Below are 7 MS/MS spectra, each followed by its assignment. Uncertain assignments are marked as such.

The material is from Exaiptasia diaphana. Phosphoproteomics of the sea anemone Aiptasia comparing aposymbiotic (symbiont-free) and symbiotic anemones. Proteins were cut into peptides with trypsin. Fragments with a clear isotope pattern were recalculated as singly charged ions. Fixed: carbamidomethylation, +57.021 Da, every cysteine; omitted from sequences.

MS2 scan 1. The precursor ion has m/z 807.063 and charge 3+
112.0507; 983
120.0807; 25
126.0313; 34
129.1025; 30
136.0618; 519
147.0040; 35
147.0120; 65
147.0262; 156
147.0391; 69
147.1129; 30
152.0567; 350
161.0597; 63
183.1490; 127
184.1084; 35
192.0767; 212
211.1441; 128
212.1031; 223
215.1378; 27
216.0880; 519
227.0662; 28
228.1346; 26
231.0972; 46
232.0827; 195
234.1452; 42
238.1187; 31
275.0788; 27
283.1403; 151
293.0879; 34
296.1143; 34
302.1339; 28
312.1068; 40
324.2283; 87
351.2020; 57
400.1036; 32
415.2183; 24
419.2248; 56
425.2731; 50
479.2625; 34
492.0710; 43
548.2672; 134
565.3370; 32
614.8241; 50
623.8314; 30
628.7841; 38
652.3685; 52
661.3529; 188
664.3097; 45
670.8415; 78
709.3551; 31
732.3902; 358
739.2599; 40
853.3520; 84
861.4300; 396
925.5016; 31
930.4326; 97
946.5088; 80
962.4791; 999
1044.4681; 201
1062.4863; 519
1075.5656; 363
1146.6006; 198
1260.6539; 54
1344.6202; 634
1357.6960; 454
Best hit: PILTGTS[Phospho]PTNPNALTEALENASK (moderate); alternatively PILTGT[Phospho]SPTNPNALTEALENASK (very low)
The site of the modification is ambiguous.
Protein match: Nuclear pore complex protein Nup155 (A0A913WYU6)
Peak annotations under the best match:
y9: 962.4791
b13: 1344.6202
b10: 1062.4863
y13: 1357.6960
y8: 861.4300
y10: 1075.5656
y7: 732.3902
internal NP: 212.1031
b10-H2O: 1044.4681
y11: 1146.6006
y6: 661.3529
internal PNA: 283.1403
y5: 548.2672
b2: 211.1441
a2: 183.1490
b9-H2O: 930.4326
b3: 324.2283
y13-NH3++: 670.8415
y4: 419.2248
y12: 1260.6539
b7-H3PO4: 652.3685
b4: 425.2731
internal TE: 231.0972
y2: 234.1452
internal NP-CO: 184.1084
b6-H2O: 565.3370
y1-H2O: 129.1025
y1: 147.1129
internal TEA: 302.1339
internal LT: 215.1378
internal ALTE: 415.2183

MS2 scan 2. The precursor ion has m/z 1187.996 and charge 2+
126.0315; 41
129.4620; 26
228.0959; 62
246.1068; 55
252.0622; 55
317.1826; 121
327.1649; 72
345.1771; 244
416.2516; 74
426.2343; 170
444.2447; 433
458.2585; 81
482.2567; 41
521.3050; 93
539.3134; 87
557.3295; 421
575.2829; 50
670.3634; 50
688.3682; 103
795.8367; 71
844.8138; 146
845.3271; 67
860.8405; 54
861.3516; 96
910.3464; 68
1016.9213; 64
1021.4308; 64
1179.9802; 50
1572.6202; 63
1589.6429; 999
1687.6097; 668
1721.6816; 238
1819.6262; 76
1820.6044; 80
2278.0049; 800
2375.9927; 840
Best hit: STGVVIMPTGES[Phospho]DDEEDEEKK (moderate); alternatively STGVVIMPT[Phospho]GESDDEEDEEKK (very low)
The site of the modification is ambiguous.
Protein match: PRKC apoptosis WT1 regulator protein (A0A913XDH6)
Peak annotations under the best match:
y14-H3PO4: 1589.6429
y14: 1687.6097
b5: 444.2447
b6: 557.3295
b4: 345.1771
b5-H2O: 426.2343
a4: 317.1826
b7: 688.3682
b6-H2O: 539.3134
a5: 416.2516
b4-H2O: 327.1649
y8: 1021.4308
b3-H2O: 228.0959
b3: 246.1068
y15-H3PO4++: 860.8405
b7-H2O: 670.3634

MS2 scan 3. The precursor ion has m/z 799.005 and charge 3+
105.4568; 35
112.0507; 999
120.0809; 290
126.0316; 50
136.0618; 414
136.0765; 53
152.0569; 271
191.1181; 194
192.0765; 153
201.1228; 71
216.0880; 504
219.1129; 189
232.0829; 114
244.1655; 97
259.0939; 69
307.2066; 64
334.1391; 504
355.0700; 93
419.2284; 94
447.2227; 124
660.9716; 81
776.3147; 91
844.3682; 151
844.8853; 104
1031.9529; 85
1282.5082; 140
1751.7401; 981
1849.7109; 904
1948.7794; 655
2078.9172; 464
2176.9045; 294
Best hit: FADLVSLSREDSEDS[Phospho]EGSM[Oxidation]PK (very low); alternatively FADLVSLSREDSEDSEGS[Phospho]M[Oxidation]PK (very low); alternatively FADLVSLSREDS[Phospho]EDSEGSM[Oxidation]PK (very low); alternatively FADLVSLS[Phospho]REDSEDSEGSM[Oxidation]PK (very low)
The site of the modification is ambiguous.
Peak annotations under the best match:
y16-H3PO4: 1751.7401
y16: 1849.7109
y17: 1948.7794
b3: 334.1391
y19-H3PO4: 2078.9172
y19: 2176.9045
imm. F: 120.0809
a2: 191.1181
b2: 219.1129
b4: 447.2227
y2: 244.1655
a4: 419.2284
y14-H3PO4++: 776.3147
internal SL: 201.1228

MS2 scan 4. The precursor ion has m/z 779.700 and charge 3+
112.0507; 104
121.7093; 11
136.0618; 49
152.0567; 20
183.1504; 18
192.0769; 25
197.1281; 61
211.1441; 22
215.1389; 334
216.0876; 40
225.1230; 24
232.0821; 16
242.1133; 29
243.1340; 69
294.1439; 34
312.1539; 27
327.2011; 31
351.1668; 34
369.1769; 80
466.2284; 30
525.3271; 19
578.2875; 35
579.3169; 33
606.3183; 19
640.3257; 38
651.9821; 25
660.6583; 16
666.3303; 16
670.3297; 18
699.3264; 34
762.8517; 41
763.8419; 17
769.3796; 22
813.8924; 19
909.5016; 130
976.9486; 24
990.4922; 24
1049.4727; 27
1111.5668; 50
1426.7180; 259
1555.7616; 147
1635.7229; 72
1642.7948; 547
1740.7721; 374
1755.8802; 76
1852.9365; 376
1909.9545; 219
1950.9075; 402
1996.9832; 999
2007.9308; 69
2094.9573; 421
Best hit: EISGPLSEFS[Phospho]VSDVGNNPRPR (high); alternatively EISGPLSEFSVS[Phospho]DVGNNPRPR (very low)
The site of the modification is ambiguous.
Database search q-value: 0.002 | Protein match: Dual serine/threonine and tyrosine protein kinase (A0A913YC58)
Peak annotations under the best match:
y19-H3PO4: 1996.9832
y15-H3PO4: 1642.7948
y19: 2094.9573
y17: 1950.9075
y17-H3PO4: 1852.9365
y15: 1740.7721
a2: 215.1389
y13-H3PO4: 1426.7180
y18-H3PO4: 1909.9545
y14-H3PO4: 1555.7616
y8: 909.5016
b4-H2O: 369.1769
y16-H3PO4: 1755.8802
y14-H2O: 1635.7229
y18: 2007.9308
b2: 243.1340
y10: 1111.5668
y13++: 762.8517
y12-H3PO4++: 640.3257
b6-H2O: 579.3169
b5-H2O: 466.2284
internal SGP: 242.1133
b3-H2O: 312.1539
b2-H2O: 225.1230
internal PL: 211.1441
y4: 525.3271
internal PL-CO: 183.1504

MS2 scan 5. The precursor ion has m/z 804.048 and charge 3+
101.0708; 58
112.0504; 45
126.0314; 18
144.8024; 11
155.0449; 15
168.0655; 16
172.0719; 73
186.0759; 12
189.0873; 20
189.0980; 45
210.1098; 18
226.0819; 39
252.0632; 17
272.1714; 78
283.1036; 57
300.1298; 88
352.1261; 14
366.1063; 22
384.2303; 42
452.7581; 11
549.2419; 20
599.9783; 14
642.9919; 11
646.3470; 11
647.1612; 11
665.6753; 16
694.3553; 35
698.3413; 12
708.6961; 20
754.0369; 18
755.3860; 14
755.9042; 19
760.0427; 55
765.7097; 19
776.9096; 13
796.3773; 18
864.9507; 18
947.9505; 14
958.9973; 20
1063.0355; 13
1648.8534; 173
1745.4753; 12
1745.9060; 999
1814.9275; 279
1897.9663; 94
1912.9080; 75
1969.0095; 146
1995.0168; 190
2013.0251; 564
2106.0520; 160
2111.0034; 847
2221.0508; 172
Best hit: GNQPTS[Phospho]PPYENQLHPLREPR (high)
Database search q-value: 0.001 | Protein match: BHLH domain-containing protein (A0A913X5J0)
Peak annotations:
y14: 1745.9060
y17: 2111.0034
y17-H3PO4: 2013.0251
y15-H3PO4: 1814.9275
y13: 1648.8534
y18-H2O: 2221.0508
b3: 300.1298
y2: 272.1714
y15: 1912.9080
b2: 172.0719
imm. Q: 101.0708
b3-NH3: 283.1036
y6++: 384.2303
internal PTS[Phospho]: 366.1063
y14-NH3++: 864.9507
b2-NH3: 155.0449
y15-H2O++: 947.9505
y7++: 452.7581

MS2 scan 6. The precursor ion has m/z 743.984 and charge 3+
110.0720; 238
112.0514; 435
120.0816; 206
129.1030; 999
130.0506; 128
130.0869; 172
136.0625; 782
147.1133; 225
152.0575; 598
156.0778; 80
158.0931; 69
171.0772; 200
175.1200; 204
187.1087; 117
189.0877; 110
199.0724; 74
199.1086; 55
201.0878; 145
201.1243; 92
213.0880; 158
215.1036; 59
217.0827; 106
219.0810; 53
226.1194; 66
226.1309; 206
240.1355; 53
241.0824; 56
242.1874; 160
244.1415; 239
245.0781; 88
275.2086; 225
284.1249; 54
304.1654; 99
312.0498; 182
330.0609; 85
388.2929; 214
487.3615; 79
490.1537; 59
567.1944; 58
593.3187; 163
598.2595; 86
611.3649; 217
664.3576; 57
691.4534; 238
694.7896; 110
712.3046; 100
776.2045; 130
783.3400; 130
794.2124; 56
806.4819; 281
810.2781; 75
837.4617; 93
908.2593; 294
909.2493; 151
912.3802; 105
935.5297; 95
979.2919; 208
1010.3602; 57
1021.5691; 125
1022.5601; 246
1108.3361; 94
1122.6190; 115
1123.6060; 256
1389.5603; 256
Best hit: RSS[Phospho]S[Phospho]SENAETSENGFVLKK (very low); alternatively RS[Phospho]S[Phospho]SSENAETSENGFVLKK (very low); alternatively RS[Phospho]SS[Phospho]SENAETSENGFVLKK (very low); alternatively RSS[Phospho]SS[Phospho]ENAETSENGFVLKK (very low)
The site of the modification is ambiguous.
Peak annotations under the best match:
y1-H2O: 129.1030
b7: 908.2593
b2: 244.1415
y6: 691.4534
y1: 147.1133
y2: 275.2086
y3: 388.2929
b8: 979.2919
imm. F: 120.0816
b2-H2O: 226.1309
y1-NH3: 130.0869
b6-H2O: 776.2045
y9: 1021.5691
y10: 1122.6190
internal GFV: 304.1654
b9: 1108.3361
y4: 487.3615
b7-H3PO4: 810.2781
b8++: 490.1537
b5-H3PO4: 567.1944
b9-H3PO4: 1010.3602
b6: 794.2124

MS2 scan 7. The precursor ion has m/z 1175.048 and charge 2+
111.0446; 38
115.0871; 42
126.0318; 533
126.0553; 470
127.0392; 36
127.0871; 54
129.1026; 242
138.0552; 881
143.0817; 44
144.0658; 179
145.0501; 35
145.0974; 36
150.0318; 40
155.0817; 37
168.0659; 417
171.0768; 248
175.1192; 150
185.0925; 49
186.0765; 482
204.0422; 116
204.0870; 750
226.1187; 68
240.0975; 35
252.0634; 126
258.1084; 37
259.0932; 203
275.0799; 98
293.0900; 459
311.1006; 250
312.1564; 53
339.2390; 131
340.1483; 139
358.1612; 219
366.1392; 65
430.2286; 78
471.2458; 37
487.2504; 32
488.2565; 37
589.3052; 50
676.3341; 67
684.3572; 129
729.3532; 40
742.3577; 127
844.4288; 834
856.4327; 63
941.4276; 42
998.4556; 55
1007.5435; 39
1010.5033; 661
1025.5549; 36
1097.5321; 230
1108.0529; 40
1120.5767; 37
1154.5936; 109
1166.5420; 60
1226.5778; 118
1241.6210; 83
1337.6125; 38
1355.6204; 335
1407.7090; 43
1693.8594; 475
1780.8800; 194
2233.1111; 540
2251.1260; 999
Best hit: EEVLSPLKEESPS[Phospho]PASTANQR (very high)
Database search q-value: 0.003
Peak annotations:
y8: 844.4288
y10-H3PO4: 1010.5033
y16-H3PO4: 1693.8594
y13-H3PO4: 1355.6204
y11-H3PO4: 1097.5321
b3: 358.1612
b2: 259.0932
y17-H3PO4: 1780.8800
y1: 175.1192
b3-H2O: 340.1483
internal PLK: 339.2390
internal PLKEES: 684.3572
y14-H3PO4++: 742.3577
y12-H3PO4: 1226.5778
b10: 1154.5936
b11: 1241.6210
y6: 676.3341
prec-NH3++: 1166.5420
y5: 589.3052
b13-H3PO4: 1407.7090
b9-H2O: 1007.5435
b4: 471.2458
y4: 488.2565
b9: 1025.5549